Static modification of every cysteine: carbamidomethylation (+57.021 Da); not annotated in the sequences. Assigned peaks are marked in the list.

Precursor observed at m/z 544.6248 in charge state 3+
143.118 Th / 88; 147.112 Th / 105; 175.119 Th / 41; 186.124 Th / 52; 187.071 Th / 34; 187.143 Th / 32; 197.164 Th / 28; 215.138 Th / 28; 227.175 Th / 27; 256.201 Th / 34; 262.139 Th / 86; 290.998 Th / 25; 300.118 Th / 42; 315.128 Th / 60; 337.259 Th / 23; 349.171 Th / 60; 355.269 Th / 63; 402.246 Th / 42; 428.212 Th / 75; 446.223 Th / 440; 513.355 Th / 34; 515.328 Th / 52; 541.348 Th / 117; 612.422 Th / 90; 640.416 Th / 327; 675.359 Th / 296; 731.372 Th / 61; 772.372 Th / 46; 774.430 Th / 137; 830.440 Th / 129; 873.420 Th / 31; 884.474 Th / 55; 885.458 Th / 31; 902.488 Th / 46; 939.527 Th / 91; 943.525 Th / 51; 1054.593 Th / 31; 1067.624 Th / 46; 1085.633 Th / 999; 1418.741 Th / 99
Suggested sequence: none found
Observed mass: 1630.853 Da

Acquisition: The material is from Homo sapiens. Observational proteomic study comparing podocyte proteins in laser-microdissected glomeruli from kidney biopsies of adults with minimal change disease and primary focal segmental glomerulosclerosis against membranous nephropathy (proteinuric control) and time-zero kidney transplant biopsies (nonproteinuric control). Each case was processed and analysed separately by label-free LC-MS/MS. Sample conditions: material: kidney glomeruli (laser-microdissected, FFPE biopsy); clinical group: membranous nephropathy. Digestion protease: trypsin. Tandem mass spectra were obtained on Q Exactive.